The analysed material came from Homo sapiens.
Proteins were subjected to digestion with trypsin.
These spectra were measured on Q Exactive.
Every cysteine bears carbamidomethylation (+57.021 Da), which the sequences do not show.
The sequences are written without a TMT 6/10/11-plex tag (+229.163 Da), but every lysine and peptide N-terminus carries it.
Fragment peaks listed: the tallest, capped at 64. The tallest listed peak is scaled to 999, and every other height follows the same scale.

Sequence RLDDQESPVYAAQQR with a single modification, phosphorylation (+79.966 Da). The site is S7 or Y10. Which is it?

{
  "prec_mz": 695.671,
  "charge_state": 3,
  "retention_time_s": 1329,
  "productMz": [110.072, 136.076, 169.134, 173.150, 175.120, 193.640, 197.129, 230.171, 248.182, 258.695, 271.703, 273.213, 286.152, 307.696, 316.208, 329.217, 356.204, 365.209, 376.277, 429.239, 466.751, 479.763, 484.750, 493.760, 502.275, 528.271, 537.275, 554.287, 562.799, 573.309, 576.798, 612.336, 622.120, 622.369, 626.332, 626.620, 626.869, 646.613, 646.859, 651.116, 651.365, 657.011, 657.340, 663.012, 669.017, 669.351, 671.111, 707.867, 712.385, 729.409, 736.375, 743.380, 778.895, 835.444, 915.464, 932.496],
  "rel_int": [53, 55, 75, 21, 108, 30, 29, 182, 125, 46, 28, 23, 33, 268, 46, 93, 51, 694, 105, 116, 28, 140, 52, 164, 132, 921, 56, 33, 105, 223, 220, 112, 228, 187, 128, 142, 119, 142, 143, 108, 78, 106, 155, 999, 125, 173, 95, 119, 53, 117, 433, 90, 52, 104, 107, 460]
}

Placement on S7 fits y6 at 736.375, y7 at 835.444 and y8 at 932.496; placement on Y10 does not. RLDDQES(+79.97)PVYAAQQR, modified at S7.

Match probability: 0.99
Ions assigned: Imm-Y at 136.08; internal PV-28 at 169.13; y1 at 175.12; b1^2+ at 193.64; internal PV at 197.13; cleaved tag at 230.17; y2-17 at 286.15; b3^2+ at 307.70; b4-18^2+ at 356.20; b4^2+ at 365.21; b5^2+ at 429.24; y8^2+ at 466.75; b6-18^2+ at 484.75; b6^2+ at 493.76; y4 at 502.28; b7-98^2+ at 528.27; y5 at 573.31; b8-98^2+ at 576.80; b9-98^2+ at 626.33; parent-98^3+ at 663.01; b10-98^2+ at 707.87; b4-17 at 712.39; b4 at 729.41; y6 at 736.38; b11-98^2+ at 743.38; b12-98^2+ at 778.90; y7 at 835.44; y8-17 at 915.46; y8 at 932.50